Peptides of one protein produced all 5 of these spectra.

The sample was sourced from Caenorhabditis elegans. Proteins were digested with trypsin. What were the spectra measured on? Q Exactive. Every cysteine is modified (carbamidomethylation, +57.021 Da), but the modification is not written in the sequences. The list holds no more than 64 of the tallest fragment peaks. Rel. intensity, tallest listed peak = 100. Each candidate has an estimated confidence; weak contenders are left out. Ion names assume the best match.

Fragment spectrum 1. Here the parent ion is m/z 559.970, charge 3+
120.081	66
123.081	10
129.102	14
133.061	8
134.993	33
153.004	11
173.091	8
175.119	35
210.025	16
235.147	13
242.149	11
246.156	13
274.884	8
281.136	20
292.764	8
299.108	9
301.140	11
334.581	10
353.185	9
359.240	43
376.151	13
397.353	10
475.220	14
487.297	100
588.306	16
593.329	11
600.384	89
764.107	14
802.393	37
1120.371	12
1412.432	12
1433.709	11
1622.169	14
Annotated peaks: y1 +R (175.119) | y2 +A (246.156) | y3 +L (359.240) | y4 +Q (487.297) | y5 +I (600.384) | b5 (588.306) | b7 +VD (802.393) | IQ internal (242.149) | PYD internal (376.151) | PYDV internal (475.220) | imm. F (120.081)
Suggested sequence: LPYDVVDFEIQLAR [99%]

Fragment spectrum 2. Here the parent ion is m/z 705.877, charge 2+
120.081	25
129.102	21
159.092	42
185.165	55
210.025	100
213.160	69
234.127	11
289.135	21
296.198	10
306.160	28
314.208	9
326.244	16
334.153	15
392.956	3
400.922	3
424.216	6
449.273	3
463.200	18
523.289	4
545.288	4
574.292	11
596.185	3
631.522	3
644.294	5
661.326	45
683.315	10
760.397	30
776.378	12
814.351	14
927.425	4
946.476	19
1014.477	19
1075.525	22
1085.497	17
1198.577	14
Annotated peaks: y3 +YNK (424.216) | y4 +V (523.289) | y5 +C (683.315) | y6 +M (814.351) | y7 +I (927.425) | y8 +S (1014.477) | y9 +A (1085.497) | y10 +I (1198.577) | b2 +IV (213.160) | b3 +I (326.244) | y1-H2O (129.102) | a2 (185.165)
Suggested sequence: IVIASIMCVYNK [99%]

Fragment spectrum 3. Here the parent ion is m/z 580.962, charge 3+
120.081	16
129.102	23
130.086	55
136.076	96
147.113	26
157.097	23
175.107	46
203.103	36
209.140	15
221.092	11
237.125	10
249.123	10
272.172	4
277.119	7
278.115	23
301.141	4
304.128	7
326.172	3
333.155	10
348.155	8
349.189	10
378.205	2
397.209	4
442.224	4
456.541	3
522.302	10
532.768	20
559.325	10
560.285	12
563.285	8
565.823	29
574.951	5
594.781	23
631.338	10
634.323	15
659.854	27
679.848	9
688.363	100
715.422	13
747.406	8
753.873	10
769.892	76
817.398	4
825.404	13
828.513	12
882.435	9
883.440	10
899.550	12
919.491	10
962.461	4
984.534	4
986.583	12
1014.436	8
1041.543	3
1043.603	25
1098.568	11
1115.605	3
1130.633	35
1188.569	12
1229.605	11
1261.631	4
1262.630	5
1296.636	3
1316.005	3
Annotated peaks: y1 +K (147.113) | y3 +AM (349.189) | y5 +PI (559.325) | y6 +R (715.422) | y7 +I (828.513) | y8 +A (899.550) | y9 +S (986.583) | y10 +G (1043.603) | y10++ (522.302) | y11 +S (1130.633) | y11++ (565.823) | y12++ +M (631.338) | y13++ +G (659.854) | y14++ +G (688.363) | y15++ +Y (769.892) | b2 +TT (203.103) | y1-H2O (129.102) | y1-NH3 (130.086) | y14-NH3++ (679.848) | b3-H2O (348.155) | a2 (175.107) | YG internal (221.092) | YGG internal (278.115) | imm. Y (136.076)
Suggested sequence: TTYGGMSGSAIRPIAMK [99%]

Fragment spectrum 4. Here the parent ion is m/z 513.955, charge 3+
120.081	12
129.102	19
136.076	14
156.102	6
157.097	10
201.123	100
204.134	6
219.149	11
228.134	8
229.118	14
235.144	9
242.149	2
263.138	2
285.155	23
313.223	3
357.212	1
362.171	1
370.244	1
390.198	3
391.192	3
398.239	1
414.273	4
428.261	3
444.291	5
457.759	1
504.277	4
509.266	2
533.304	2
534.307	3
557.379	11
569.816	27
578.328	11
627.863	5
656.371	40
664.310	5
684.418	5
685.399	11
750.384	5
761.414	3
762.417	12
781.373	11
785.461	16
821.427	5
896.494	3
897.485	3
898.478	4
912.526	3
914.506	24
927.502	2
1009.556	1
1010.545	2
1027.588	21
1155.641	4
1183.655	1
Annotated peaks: y2 +GK (204.134) | y4 +PL (414.273) | y6 +NR (684.418) | y7 +T (785.461) | y8 +E (914.506) | y8++ (457.759) | y9 +I (1027.588) | y10 +Q (1155.641) | y10++ (578.328) | y11++ +V (627.863) | y12++ +G (656.371) | b2 +DI (229.118) | y1-H2O (129.102) | y8-H2O (896.494) | y8-NH3 (897.485) | y10-NH3++ (569.816) | a2 (201.123) | GV internal (157.097) | VQ internal (228.134) | QI internal (242.149) | GVQ internal (285.155) | IGVQ internal (398.239)
Suggested sequence: DIGVQIETNRPLGK [99%]

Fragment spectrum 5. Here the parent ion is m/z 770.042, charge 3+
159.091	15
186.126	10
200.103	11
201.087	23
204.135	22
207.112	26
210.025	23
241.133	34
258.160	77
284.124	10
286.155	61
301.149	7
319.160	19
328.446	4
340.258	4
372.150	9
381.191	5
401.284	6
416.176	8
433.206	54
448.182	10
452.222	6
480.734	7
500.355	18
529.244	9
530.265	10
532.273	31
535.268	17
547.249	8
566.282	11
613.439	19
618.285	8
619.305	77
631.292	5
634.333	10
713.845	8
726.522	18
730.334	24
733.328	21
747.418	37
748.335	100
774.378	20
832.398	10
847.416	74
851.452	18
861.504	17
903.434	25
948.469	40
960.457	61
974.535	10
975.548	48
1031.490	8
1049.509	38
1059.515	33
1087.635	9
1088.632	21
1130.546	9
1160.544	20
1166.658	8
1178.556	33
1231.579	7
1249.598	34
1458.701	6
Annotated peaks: y2 +GK (204.135) | y3 +D (319.160) | y4 +N (433.206) | y5 +V (532.273) | y6 +S (619.305) | y8 +VE (847.416) | y9 +T (948.469) | y10 +T (1049.509) | y11 +E (1178.556) | y12 +A (1249.598) | b2 +WV (286.155) | b7 (733.328) | b8 +V (832.398) | b9 +A (903.434) | b10 +G (960.457) | b11 +V (1059.515) | y3-H2O (301.149) | y4-NH3 (416.176) | y7-H2O (730.334) | y10-H2O (1031.490) | y11-H2O (1160.544) | y12-H2O (1231.579) | y15-H2O (1458.701) | a2 (258.160) | AE internal (201.087) | imm. W (159.091)
Suggested sequence: WVFAGGDVAGVAETTVESVNDGK [99%]

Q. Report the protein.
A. Dihydropyrimidine dehydrogenase [NADP(+)] (dpyd-1, Q18164).

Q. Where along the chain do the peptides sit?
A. LPYDVVDFEIQLAR (249-262), DIGVQIETNRPLGK (263-276), WVFAGGDVAGVAETTVESVNDGK (489-511), IVIASIMCVYNK (650-661), TTYGGMSGSAIRPIAMK (774-790).

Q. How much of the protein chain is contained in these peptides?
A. They cover 80 of 1059 residues (8%).